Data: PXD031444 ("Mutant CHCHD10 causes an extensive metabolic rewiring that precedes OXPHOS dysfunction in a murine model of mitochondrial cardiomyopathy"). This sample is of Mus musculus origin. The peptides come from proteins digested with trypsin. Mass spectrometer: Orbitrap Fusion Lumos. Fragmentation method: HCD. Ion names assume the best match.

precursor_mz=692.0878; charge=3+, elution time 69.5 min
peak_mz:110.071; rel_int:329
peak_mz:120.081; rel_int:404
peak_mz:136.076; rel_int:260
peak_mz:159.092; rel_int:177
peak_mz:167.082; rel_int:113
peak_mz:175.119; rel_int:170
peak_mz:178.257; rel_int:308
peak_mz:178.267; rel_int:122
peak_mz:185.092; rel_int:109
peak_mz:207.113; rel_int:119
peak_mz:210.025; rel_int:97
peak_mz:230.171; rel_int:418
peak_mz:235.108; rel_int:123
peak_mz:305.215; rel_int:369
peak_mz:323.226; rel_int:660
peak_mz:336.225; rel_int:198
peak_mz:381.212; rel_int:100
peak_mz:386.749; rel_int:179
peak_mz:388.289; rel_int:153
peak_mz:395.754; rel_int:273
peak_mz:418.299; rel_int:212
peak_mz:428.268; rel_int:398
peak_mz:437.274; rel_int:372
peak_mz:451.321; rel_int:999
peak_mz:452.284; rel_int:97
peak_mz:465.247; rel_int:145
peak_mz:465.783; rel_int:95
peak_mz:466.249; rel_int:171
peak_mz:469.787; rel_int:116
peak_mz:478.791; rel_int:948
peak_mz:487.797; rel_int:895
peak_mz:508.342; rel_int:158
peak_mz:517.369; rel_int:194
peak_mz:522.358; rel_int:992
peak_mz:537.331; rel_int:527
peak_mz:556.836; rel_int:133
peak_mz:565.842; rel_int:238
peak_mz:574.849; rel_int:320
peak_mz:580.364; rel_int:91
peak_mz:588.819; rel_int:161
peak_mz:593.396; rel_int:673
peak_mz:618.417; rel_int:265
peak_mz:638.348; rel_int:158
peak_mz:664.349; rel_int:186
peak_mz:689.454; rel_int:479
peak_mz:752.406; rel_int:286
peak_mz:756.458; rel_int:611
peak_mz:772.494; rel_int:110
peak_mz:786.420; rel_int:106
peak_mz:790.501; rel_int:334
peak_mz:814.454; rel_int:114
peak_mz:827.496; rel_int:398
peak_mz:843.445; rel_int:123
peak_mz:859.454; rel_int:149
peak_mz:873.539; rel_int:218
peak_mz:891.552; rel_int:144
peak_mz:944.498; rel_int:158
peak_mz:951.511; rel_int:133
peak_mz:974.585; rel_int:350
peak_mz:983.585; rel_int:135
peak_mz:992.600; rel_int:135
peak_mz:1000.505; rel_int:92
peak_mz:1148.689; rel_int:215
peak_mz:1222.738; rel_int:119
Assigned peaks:
136.076: imm. Y
305.215: cleaved tag
418.299: b1
451.321: y1
517.369: b2
522.358: y2
593.396: y3
618.417: b3
689.454: b4
756.458: y4
772.494: b5-H2O
790.501: b5
827.496: y5
873.539: b6-H2O
891.552: b6
974.585: b7-H2O
983.585: y7
992.600: b7
1148.689: b9
Best candidate: (+304.21)-LVTATTTVGVAYAAK(+304.21) (prob. 99%)
Formula: C82[13C]14H162N18[15N]4O27
Monoisotopic mass: 2073.2331 Da
Mass error: +4.1 ppm
Bonds covered: 14 of 14
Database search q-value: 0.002
Source protein: Cytochrome b-c1 complex subunit Rieske, mitochondrial (Uqcrfs1, Q9CR68)
Residues: 116-130
Species: Mus musculus
Measured neutral mass: 2073.242 Da
Termini: one end was not made by the enzyme